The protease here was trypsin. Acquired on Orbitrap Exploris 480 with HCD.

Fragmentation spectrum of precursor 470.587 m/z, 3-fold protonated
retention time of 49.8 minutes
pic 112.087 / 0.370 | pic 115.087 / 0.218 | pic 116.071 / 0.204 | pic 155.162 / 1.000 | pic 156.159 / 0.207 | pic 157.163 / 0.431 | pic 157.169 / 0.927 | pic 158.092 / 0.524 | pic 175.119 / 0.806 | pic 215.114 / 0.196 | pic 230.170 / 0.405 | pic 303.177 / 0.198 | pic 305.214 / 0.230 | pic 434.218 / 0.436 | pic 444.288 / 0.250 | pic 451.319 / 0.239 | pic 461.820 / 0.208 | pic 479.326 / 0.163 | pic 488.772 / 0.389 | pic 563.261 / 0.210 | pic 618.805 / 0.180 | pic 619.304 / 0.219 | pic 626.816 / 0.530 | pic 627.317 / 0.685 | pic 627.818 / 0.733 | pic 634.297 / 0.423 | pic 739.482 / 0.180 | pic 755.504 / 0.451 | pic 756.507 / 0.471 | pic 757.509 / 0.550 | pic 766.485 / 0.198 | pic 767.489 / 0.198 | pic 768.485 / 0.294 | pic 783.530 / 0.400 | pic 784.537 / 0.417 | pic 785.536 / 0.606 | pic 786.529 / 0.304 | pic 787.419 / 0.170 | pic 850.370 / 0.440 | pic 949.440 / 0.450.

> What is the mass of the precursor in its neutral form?
1408.739 Da, which is the difference m/z − 1.00728 multiplied by 3.

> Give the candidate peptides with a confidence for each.
[+304.2071]-RVSEAEMAGR
Reliability: almost certain, 99%

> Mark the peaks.
175.119 [y1], 158.092 [y1-NH3], 949.440 [y9], 850.370 [y8], 434.218 [y4], 634.297 [y6], 488.772 [b6²⁺], 112.087 [R-NH3 immonium], 305.214 [intact tag], 563.261 [y5], 303.177 [y3], 215.114 [y2-NH3]

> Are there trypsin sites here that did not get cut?
Missed cleavages: 1; C-terminal to R1.

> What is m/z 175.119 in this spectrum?
m/z 175.119 is identified as y1, representing the last residue (R), charge 1+.

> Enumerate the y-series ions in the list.
y1, y3, y4, y5, y6, y8 and y9.

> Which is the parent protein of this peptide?
Fibulin-2 (FBLN2, P98095), residues 576 to 585.